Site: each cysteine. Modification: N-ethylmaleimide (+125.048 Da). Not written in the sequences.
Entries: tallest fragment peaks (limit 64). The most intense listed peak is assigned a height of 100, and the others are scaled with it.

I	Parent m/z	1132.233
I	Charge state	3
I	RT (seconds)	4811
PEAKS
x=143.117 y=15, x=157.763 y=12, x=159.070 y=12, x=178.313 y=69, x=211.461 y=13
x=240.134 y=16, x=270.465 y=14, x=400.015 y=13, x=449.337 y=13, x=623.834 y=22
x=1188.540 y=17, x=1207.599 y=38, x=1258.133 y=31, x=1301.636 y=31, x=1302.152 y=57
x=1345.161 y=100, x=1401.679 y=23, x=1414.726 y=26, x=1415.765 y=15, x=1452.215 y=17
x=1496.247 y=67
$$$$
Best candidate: GLSFSTISSTGGNASIIHYSPAPNGQSAVIDAFK
Chance of being right: 60%
Observed mass: 3393.677 Da
Fragment assignments:
y(12) 2+	623.834
y(14)	1414.726
y(24) 2+	1207.599
y(25) 2+	1258.133
y(26) 2+	1301.636
y(27) 2+	1345.161
y(29) 2+	1452.215
b(29) 2+	1401.679
b(3)-H2O	240.134
a(2)	143.117

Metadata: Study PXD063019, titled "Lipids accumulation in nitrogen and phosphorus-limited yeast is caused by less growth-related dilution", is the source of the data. Organisms in this study: Yarrowia lipolytica and Rhodotorula toruloides. Proteins were cut into peptides with trypsin. Fragmentation: HCD.